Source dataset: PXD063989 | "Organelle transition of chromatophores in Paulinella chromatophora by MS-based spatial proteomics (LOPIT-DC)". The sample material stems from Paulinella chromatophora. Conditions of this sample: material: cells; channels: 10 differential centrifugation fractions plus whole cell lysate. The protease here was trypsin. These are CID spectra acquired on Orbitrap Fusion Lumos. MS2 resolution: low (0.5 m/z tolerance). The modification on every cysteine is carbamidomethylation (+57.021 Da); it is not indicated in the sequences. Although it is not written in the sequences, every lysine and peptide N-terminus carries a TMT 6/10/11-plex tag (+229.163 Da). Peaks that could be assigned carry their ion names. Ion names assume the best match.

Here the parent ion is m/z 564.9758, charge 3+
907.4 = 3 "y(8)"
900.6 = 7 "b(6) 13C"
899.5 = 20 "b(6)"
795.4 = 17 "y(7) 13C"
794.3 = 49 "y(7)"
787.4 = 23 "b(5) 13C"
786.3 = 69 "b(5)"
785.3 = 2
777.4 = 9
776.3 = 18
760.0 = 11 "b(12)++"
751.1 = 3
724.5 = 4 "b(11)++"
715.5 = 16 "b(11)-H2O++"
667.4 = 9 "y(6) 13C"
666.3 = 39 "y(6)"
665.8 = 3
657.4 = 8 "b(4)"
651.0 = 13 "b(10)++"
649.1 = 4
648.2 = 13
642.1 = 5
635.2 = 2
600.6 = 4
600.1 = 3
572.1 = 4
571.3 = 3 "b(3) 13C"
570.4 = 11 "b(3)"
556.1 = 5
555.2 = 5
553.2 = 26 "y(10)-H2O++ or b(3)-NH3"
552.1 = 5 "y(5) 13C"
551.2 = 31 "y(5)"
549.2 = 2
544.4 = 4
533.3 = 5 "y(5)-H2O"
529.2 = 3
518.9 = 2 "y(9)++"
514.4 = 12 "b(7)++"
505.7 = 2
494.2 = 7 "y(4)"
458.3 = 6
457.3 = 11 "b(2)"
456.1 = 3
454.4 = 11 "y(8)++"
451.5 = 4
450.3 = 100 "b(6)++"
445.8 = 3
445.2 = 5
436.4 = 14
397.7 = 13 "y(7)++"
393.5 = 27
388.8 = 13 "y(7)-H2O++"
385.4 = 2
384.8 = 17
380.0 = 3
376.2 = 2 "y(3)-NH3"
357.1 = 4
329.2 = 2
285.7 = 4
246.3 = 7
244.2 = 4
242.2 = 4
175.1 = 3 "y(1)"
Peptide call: NILSEIQN[Deamidated]GTFAR (confident)
Formula: C71[13C]4H122N19[15N]O24; Matched intensity: 73%; Cleavages seen: 11 of 12; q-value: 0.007